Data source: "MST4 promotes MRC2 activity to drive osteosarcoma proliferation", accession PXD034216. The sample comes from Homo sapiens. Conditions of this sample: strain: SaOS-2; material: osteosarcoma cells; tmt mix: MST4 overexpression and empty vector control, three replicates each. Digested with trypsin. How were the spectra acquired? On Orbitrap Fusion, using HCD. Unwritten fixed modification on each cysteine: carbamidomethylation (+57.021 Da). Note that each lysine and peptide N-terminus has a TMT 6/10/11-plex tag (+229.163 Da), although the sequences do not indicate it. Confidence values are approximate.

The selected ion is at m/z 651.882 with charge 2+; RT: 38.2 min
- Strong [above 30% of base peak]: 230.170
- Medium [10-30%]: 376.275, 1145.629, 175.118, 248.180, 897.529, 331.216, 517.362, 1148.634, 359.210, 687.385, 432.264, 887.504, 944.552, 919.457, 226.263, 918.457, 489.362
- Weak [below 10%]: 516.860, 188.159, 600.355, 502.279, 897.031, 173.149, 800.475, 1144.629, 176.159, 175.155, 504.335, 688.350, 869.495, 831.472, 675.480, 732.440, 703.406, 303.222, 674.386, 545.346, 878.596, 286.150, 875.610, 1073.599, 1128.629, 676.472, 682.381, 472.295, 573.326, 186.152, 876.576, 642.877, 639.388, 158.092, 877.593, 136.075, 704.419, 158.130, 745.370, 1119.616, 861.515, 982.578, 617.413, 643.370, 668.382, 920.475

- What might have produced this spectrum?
  1) ELQSLSLQR 99%

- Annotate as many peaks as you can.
  175.118 -> y1+ | 703.406 -> y6+ | 831.472 -> y7+ | 944.552 -> y8+ | 359.210 -> b1+ | 472.295 -> b2+ | 600.355 -> b3+ | 687.385 -> b4+ | 800.475 -> b5+ | 887.504 -> b6+ | 1128.629 -> b8+ | 158.092 -> y1-NH3+ | 286.150 -> y2-NH3+ | 869.495 -> b6-H2O+ | 982.578 -> b7-H2O+ | 331.216 -> a1+ | 642.877 -> precursor-H2O++ | 643.370 -> precursor-NH3++ | 230.170 -> tag ion